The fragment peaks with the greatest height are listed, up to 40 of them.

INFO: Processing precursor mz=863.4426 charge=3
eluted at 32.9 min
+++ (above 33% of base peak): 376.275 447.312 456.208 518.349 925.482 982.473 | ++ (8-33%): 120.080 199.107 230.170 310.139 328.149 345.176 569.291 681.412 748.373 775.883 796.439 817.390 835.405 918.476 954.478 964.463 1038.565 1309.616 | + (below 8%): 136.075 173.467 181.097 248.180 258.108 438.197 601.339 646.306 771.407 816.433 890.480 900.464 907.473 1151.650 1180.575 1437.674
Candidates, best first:
* [+229.1629]-LEEM[+15.9949]SFPTEQLIEDYAAK[+229.1629] - 99%
Mods: a TMT 6/10/11-plex tag on the N-terminus, oxidation on M4 and a TMT 6/10/11-plex tag on K18; Monoisotopic mass: 2587.3133 Da; Precursor mass error: -2.8 ppm; Cleavages seen: 14 of 17; Source protein: Pyruvate dehydrogenase E1 component subunit beta, mitochondrial (CTHT_0006350, G0RYE0); Protein's organism: Chaetomium thermophilum; Order taken from the database: L1-E3, P7-T8
What each peak is: 120.080 = F immonium | 136.075 = Y immonium | 181.097 = internal PT-H2O | 199.107 = internal PT | 230.170 = cleaved tag | 258.108 = internal EQ | 310.139 = internal PTE-H2O | 328.149 = internal PTE | 376.275 = y1 | 447.312 = y2 | 456.208 = internal PTEQ | 518.349 = y3 | 569.291 = internal PTEQL | 601.339 = b3 | 681.412 = y4 | 748.373 = b4 | 771.407 = b5-CH4SO | 796.439 = y5 | 817.390 = b5-H2O | 835.405 = b5 | 907.473 = y6-H2O | 918.476 = b6-CH4SO | 925.482 = y6 | 954.478 = a6 | 964.463 = b6-H2O | 982.473 = b6 | 1038.565 = y7 | 1151.650 = y8 | 1180.575 = b8 | 1309.616 = b9 | 1437.674 = b10

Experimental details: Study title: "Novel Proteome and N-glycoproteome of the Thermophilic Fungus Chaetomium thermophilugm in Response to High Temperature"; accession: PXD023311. Derived from Thermochaetoides thermophila. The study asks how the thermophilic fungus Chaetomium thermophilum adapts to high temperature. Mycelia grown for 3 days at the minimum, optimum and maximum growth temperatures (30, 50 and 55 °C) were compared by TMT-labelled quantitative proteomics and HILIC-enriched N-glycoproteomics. The protein sample was treated with trypsin for digestion. The measurements used Q Exactive Plus as the mass spectrometer and HCD for fragmentation.